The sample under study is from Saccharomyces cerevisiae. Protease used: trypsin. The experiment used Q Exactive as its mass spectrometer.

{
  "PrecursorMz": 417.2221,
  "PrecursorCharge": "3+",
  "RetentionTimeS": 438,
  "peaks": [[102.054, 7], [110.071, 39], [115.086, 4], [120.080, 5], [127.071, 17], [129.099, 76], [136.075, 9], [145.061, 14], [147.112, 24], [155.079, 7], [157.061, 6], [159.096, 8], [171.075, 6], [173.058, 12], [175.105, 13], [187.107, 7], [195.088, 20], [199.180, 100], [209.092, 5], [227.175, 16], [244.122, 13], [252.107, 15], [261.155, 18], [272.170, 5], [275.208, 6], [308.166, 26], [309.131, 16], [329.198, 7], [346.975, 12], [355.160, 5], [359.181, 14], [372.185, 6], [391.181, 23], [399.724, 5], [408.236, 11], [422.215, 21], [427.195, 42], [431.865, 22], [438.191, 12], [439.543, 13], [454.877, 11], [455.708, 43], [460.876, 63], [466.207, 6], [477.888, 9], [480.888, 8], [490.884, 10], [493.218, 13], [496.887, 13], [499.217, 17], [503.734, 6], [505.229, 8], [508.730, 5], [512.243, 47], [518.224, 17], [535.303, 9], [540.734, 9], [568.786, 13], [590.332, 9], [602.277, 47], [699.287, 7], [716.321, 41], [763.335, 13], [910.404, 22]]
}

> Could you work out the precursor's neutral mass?
The neutral mass is 1248.644 Da, from (m/z − 1.00728) × 3.

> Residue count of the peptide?
A total of 11 residues.

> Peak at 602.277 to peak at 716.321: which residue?
Between the peaks lies a gap of 114.044, matching asparagine (N), for which the residue mass is 114.043.

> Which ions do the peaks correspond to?
ion	m/z
y1	147.112
y2	261.155
y4	505.229
y5	602.277
y6	716.321
y7++	427.195
y8	910.404
y8++	455.708
y9++	512.243
y10++	568.786
b2	227.175
y3-H2O	372.185
y6-NH3	699.287
y9-NH3++	503.734
b8-NH3++	422.215
a2	199.180
internal GH	195.088
internal HN	252.107
internal GHN	309.131
E immonium	102.054
H immonium	110.071

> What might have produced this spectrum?
IIIGHNPDENK
Chance of being right: 0.99

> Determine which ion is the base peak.
m/z 199.180 is a2: the first 2 residues (II), charge 1+, minus CO.

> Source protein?
Large ribosomal subunit protein uL2B (RPL2B, P0CX46), residues 135 to 145.